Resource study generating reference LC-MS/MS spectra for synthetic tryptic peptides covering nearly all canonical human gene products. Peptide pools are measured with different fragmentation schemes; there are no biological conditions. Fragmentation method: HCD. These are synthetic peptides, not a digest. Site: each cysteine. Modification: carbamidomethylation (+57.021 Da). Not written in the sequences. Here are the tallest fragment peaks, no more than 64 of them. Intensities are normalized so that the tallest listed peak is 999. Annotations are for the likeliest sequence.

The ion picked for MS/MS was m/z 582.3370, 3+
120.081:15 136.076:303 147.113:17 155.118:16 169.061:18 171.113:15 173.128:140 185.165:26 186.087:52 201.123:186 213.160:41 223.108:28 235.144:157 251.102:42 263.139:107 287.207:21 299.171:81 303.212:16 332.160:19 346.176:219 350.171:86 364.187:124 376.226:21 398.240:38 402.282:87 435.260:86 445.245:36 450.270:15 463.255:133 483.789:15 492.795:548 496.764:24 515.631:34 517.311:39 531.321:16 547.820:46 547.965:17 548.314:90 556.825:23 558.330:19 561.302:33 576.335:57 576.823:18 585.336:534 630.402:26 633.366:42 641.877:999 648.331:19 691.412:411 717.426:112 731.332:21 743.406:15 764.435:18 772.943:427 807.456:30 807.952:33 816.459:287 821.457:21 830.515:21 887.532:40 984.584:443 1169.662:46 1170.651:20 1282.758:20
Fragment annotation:
147.113: y(1)
303.212: y(2)
402.282: y(3)
517.311: y(4)
717.426: y(6)
830.515: y(7)
887.532: y(8)
984.584: y(9)
492.795: y(9) 2+
556.825: y(10) 2+
1169.662: y(11)
585.336: y(11) 2+
1282.758: y(12)
641.877: y(12) 2+
691.412: y(13) 2+
772.943: y(14) 2+
515.631: y(14) 3+
816.459: y(15) 2+
201.123: b(2)
364.187: b(3)
463.255: b(4)
576.335: b(5)
633.366: b(6)
435.260: y(8)-H2O 2+
483.789: y(9)-H2O 2+
547.820: y(10)-H2O 2+
548.314: y(10)-NH3 2+
576.823: y(11)-NH3 2+
764.435: y(14)-NH3 2+
807.456: y(15)-H2O 2+
807.952: y(15)-NH3 2+
346.176: b(3)-H2O
445.245: b(4)-H2O
558.330: b(5)-H2O
743.406: b(7)-H2O
173.128: a(2)
171.113: internal LG
185.165: internal VL-CO
186.087: internal GQ
213.160: internal VL
223.108: internal SY-CO
235.144: internal YV-CO
251.102: internal SY
263.139: internal YV
299.171: internal LGQ
332.160: internal SYV-H2O
350.171: internal SYV
376.226: internal YVL
398.240: internal VLGQ
136.076: Y immonium
Ranked matches: {"LSYVLGQPGLSLDVRK": "99%"}
Monoisotopic mass: 1743.9883 Da | Precursor error: +0.5 ppm | Explained intensity: 96% | Backbone bonds with an ion: 14 of 15